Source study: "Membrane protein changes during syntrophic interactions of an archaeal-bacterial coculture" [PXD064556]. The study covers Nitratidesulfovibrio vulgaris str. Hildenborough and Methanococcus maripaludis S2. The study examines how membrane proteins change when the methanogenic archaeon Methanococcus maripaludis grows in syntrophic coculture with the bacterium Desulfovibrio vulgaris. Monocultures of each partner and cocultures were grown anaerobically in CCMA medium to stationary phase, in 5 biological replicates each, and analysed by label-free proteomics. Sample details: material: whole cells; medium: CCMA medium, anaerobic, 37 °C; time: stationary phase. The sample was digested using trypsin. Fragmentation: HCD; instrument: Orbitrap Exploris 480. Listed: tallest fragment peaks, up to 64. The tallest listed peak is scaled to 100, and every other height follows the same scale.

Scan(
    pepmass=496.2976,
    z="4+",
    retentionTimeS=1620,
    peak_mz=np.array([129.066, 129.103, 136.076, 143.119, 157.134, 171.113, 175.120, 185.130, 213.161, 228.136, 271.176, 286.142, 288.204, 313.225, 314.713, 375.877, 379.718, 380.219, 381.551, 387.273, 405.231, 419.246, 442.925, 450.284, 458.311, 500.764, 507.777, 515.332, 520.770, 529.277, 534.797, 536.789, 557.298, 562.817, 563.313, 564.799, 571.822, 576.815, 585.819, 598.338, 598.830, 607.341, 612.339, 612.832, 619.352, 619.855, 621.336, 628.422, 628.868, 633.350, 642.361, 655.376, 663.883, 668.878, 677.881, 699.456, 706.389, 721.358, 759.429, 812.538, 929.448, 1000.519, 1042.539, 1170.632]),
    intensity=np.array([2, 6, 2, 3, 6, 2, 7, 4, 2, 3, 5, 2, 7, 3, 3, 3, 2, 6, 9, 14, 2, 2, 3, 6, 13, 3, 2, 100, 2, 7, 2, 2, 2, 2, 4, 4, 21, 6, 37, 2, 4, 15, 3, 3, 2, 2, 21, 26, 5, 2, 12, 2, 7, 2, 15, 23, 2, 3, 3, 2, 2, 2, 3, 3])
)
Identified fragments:
* 129.066 = int GA
* 136.076 = immonium Y
* 143.119 = int GI-CO
* 157.134 = int LA-CO
* 171.113 = int GI
* 175.120 = y1
* 185.130 = int LA
* 213.161 = int VI
* 228.136 = int GAV
* 271.176 = y2-NH3
* 286.142 = int DGI
* 288.204 = y2
* 313.225 = b3
* 314.713 = y6++
* 387.273 = y3
* 450.284 = b4
* 458.311 = y4
* 500.764 = b9++
* 515.332 = y5
* 529.277 = b10++
* 576.815 = b11-H2O++
* 585.819 = b11++
* 628.422 = y6
* 633.350 = b12-H2O++
* 642.361 = b12++
* 668.878 = b13-H2O++
* 677.881 = b13++
* 699.456 = y7
* 812.538 = y8
* 1000.519 = b9
* 1170.632 = b11
ID: KLAHSGKYDGIIALGAVIR
ID confidence: confident, 99%
Chemical formula: C90H152N26O24 | Theoretical neutral mass: 1981.1473 Da | Precursor error: +7.1 ppm | Cleavages seen: 12 of 18 | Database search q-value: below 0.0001